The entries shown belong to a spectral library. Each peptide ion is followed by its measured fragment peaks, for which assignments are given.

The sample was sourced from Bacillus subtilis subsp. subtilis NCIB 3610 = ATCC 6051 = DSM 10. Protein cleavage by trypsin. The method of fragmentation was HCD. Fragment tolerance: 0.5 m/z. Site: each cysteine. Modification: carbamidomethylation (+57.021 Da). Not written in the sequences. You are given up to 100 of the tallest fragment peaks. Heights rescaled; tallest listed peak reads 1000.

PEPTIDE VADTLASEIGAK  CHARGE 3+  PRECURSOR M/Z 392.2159
201.16 [195]
204.10 [85]
210.08 [122]
211.30 [173]
214.12 [91]
215.17 [184]
217.12 [355]
218.06 [164] y2
219.08 [131]
222.08 [123]
226.16 [93]
227.20 [120]
228.26 [105]
229.22 [102]
233.19 [851]
234.18 [105]
235.17 [223]
236.25 [82]
242.06 [127]
244.12 [103]
246.39 [131]
249.20 [121]
249.96 [100]
251.09 [203]
252.11 [119]
254.15 [123]
258.04 [102] a3 or y3-NH3
260.15 [103]
261.15 [546]
263.02 [107]
266.97 [137]
269.04 [152]
270.12 [195]
270.98 [92]
275.05 [521] y3
276.06 [116]
277.06 [175]
278.25 [110]
279.11 [213]
282.05 [93]
284.11 [145]
285.08 [118]
286.08 [360] b3 or b6 2+
287.09 [87]
288.18 [335]
292.06 [98]
293.26 [135]
295.00 [90]
304.41 [119]
306.37 [149]
307.01 [177]
312.13 [192]
317.31 [150]
320.10 [213]
321.21 [267]
335.13 [314]
343.03 [99]
347.06 [120]
348.75 [283]
353.11 [85]
354.98 [143]
357.26 [133]
359.01 [86]
364.17 [140]
367.05 [95]
368.23 [143]
369.29 [278]
370.08 [82]
374.22 [302]
375.23 [283]
378.08 [89]
383.23 [215]
384.03 [134]
385.22 [1000] b8-H2O 2+
386.34 [304]
387.19 [267]
388.13 [573] y4
389.12 [145] y4 isotope
401.20 [138]
409.06 [86]
455.05 [118]
472.10 [185]
474.22 [84]
482.17 [106] b5-H2O
498.18 [388]
499.18 [184]
500.17 [138]
517.14 [204] y5
532.22 [87]
553.50 [114]
571.20 [107] b6
585.32 [100]
604.21 [640] y6
605.24 [98] y6 isotope
657.22 [160]
670.49 [93]
675.18 [327] y7
676.19 [133] y7 isotope
686.33 [119]
696.29 [245]
Chance of being right: 0.99

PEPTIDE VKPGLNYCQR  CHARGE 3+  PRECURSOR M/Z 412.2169
203.24 [125]
209.16 [254]
211.16 [107] b2-NH3
213.14 [169]
215.09 [90]
220.14 [295]
226.22 [120]
228.14 [374] b2
234.88 [114]
237.16 [496]
238.09 [126]
240.16 [125]
243.15 [102]
244.15 [119]
261.21 [268]
265.09 [90]
266.13 [239]
268.18 [315]
269.14 [113]
279.20 [239]
280.14 [105]
283.06 [96]
284.14 [179]
285.16 [178]
286.24 [271]
289.20 [136]
294.19 [460]
297.95 [112]
303.18 [514] y2
304.17 [123]
310.20 [121]
311.14 [131]
312.15 [212]
313.67 [171]
322.11 [92]
329.09 [183]
336.12 [162]
337.11 [139]
342.11 [98]
349.15 [113]
351.08 [116]
354.03 [167]
354.98 [119]
363.02 [201]
365.09 [121]
367.09 [560]
368.12 [171]
371.21 [177]
372.22 [261]
373.17 [118]
382.14 [250] b4
383.19 [103]
385.22 [460]
389.29 [279]
390.54 [123]
394.14 [327]
395.29 [130]
396.18 [96]
403.83 [148]
424.19 [129]
446.20 [115] y3-NH3
463.12 [858] y3
464.16 [232] y3 isotope
465.19 [122]
477.18 [126]
478.16 [424]
486.31 [196]
488.15 [296]
489.15 [120]
490.20 [103]
495.38 [488] b5
496.33 [143] b5 isotope
497.14 [96]
500.21 [88]
504.11 [254]
504.90 [408]
545.16 [155]
546.13 [90]
559.19 [95]
560.19 [146]
568.71 [372] y9 2+
570.30 [138]
587.21 [1000]
588.22 [562]
594.35 [310]
609.14 [106]
626.23 [601] y4
627.29 [213] y4 isotope
628.29 [121]
636.14 [133]
637.14 [136]
723.19 [100]
740.17 [318] y5
741.22 [194] y5 isotope
751.17 [191]
853.18 [112]
893.24 [176]
894.34 [104]
910.38 [341] y7
911.31 [209] y7 isotope
Chance of being right: 0.99

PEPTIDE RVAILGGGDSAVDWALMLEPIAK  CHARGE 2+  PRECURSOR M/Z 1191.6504
201.07 [55] y2-NH3
211.15 [124]
218.15 [207] y2
227.18 [38]
240.20 [37]
243.21 [46]
245.09 [65]
256.11 [84] b2
258.26 [49]
272.16 [109]
282.22 [151]
283.16 [35]
284.11 [36]
300.03 [44]
327.24 [32] b3
329.12 [34]
331.16 [44] y3
340.07 [46]
343.32 [65]
355.03 [35]
356.04 [32]
358.25 [36]
360.18 [69]
371.18 [40]
373.17 [34]
374.01 [40]
385.09 [41]
410.11 [41]
412.39 [40]
415.11 [34]
423.37 [45]
428.18 [1000] y4
429.31 [148] y4 isotope
440.21 [72] b4
458.21 [36]
470.06 [49]
471.28 [36]
487.11 [37]
532.25 [35]
539.23 [101] y5-H2O
540.06 [35] y5-H2O isotope
541.24 [47]
553.19 [85] b5
557.26 [150] y5
558.29 [36] y5 isotope
560.13 [32]
571.27 [54]
589.28 [212]
590.20 [81]
597.09 [37]
598.27 [32]
605.31 [35]
606.24 [58]
626.60 [32]
638.27 [38]
641.17 [39]
642.44 [51]
670.14 [70]
676.83 [50]
678.82 [58]
685.51 [54]
688.32 [89]
689.17 [64]
696.56 [32]
699.25 [129] b14 2+
702.12 [34]
706.43 [33] b8-H2O
709.25 [32]
720.88 [49]
725.48 [79]
726.48 [63]
734.74 [300] b15 2+
735.40 [68]
744.19 [41]
777.39 [52]
791.58 [119] b16 2+
801.20 [90] y7
801.94 [49]
824.09 [40]
835.31 [78]
836.37 [83]
839.35 [216] b9
840.43 [51] b9 isotope
914.35 [74] y8
926.20 [37]
948.47 [62]
949.56 [38]
969.62 [41]
997.62 [57]
1026.42 [32]
1048.51 [72]
1083.00 [35]
1096.45 [53] b12
1097.38 [45] b12 isotope
1145.50 [36]
1163.74 [84]
1171.68 [121] y10
1172.80 [49] y10 isotope
1182.37 [43]
1183.34 [135]
Chance of being right: 0.99

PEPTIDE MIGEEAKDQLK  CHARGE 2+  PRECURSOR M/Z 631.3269
201.03 [106]
211.22 [187]
215.06 [109]
217.14 [1000] a2
227.11 [119] b2-H2O
228.17 [189]
229.17 [126]
231.16 [131]
233.09 [169]
243.17 [111]
244.09 [102]
245.08 [187] b2
248.20 [130]
249.13 [148]
256.11 [93]
258.06 [118]
260.14 [138] y2
261.03 [220]
272.09 [103]
276.15 [93]
282.14 [93]
288.24 [273]
300.13 [90]
302.11 [87] b3
312.18 [97]
315.19 [131]
317.25 [91]
325.06 [95]
330.05 [116]
340.26 [88]
344.29 [94]
353.21 [86]
357.26 [139]
358.12 [116]
359.02 [97]
368.17 [98]
371.22 [122]
372.06 [115]
374.09 [150]
384.29 [110]
386.13 [120]
387.18 [125]
388.17 [157] y3
395.12 [115]
400.13 [101]
403.12 [104] a4
415.23 [89]
417.25 [106]
422.27 [104]
426.09 [90]
427.16 [93]
429.27 [124]
445.29 [104]
468.14 [217]
469.03 [100]
473.13 [118]
482.23 [102]
484.09 [92]
485.07 [106]
495.64 [146]
497.13 [107]
499.16 [268]
500.06 [99]
503.45 [95]
509.26 [221]
516.14 [121]
526.19 [107]
530.24 [101]
532.01 [135]
539.53 [262]
557.17 [150]
558.17 [105]
561.28 [137]
562.07 [163]
565.79 [244]
567.11 [93]
572.17 [132]
586.23 [101]
587.18 [178]
603.26 [220]
608.45 [127]
609.43 [111]
612.35 [98]
613.27 [460] b6-H2O
614.21 [212] b6-H2O isotope
622.20 [157] precursor-H2O 2+
622.98 [173]
687.09 [118]
688.46 [102]
693.12 [107]
702.22 [116] y6
784.30 [107]
831.55 [177] y7
871.52 [93]
1002.45 [96] b9
1017.45 [428] y9
1018.36 [130] y9 isotope
1034.36 [225]
1035.27 [94]
1115.70 [91]
Chance of being right: 0.99

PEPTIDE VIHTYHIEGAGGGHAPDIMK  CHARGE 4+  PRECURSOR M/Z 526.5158
213.10 [102] b2
218.14 [47]
239.08 [51]
242.05 [57]
243.21 [41]
245.28 [34]
248.14 [33]
251.07 [38]
259.12 [165]
260.10 [96]
270.14 [64]
276.17 [397]
277.16 [154]
278.20 [96]
284.17 [27]
298.08 [36]
302.17 [46]
326.26 [81]
327.09 [30]
329.18 [36]
346.24 [41]
347.34 [27]
350.19 [60] b3
362.39 [86]
373.10 [26]
376.50 [90]
380.24 [36]
391.37 [134] y3
397.43 [90]
402.10 [35]
406.27 [39]
406.95 [61]
409.07 [27]
419.72 [46]
430.17 [39]
431.08 [32]
435.12 [32]
444.28 [292]
451.40 [33]
453.37 [55]
457.18 [40]
458.17 [34]
461.94 [35]
468.04 [55]
469.02 [50]
473.72 [187]
475.12 [113]
476.16 [84]
477.49 [81] b14 3+
491.91 [55]
495.26 [28]
497.65 [98]
501.10 [90] b15 3+
502.05 [61]
508.18 [27]
509.17 [54]
509.95 [35]
512.17 [29]
518.12 [104]
538.89 [108]
540.32 [53]
541.20 [50]
543.13 [27]
556.03 [88] y12 2+
560.13 [30]
561.29 [29]
571.85 [57]
585.42 [51]
586.35 [35]
590.18 [122] b11 2+
591.17 [136]
595.23 [34]
596.06 [47]
600.15 [28]
603.18 [167] y5
604.10 [84] y5 isotope
609.58 [81] b18 3+ or b12-H2O 2+
611.40 [50]
618.99 [35]
620.60 [105] y13 2+
625.33 [111]
631.32 [270]
645.10 [51]
647.21 [92] b13 2+ or b19-H2O 3+
652.16 [30]
674.22 [79] y6
675.33 [47]
745.58 [44]
751.20 [152] b6 or b15 2+
759.19 [28]
760.24 [36]
776.26 [372]
777.25 [1000]
778.26 [131]
808.17 [27]
857.05 [28]
887.23 [48]
888.30 [168]
889.41 [36]
905.31 [45]
Chance of being right: 0.99